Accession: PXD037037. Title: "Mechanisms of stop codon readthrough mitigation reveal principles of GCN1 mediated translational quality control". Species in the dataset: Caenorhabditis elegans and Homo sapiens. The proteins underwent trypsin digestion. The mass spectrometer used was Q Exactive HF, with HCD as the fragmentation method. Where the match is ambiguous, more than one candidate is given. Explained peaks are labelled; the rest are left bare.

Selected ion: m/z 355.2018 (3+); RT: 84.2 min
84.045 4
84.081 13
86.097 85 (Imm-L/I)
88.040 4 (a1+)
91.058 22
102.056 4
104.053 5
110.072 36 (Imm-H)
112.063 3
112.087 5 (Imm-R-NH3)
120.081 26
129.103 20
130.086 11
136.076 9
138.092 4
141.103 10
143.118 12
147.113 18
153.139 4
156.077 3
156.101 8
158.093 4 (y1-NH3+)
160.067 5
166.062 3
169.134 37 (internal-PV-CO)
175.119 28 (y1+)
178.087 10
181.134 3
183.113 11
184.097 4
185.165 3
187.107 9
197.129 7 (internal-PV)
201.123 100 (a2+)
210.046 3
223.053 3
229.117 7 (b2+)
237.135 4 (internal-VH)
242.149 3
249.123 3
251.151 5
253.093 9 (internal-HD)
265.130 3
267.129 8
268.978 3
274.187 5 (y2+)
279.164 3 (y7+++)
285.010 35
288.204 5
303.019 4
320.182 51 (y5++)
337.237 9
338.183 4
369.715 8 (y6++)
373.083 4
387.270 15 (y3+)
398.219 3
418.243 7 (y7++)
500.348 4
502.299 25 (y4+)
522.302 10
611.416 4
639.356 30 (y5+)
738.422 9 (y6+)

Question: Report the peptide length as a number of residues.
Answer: Its length is 9 residues.

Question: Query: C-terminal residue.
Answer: That is arginine (R).

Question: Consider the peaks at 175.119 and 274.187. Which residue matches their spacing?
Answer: Subtraction gives 99.068, which matches the residue mass of valine (V) (99.068).

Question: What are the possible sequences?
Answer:
1) DLPVHDLVR (99%)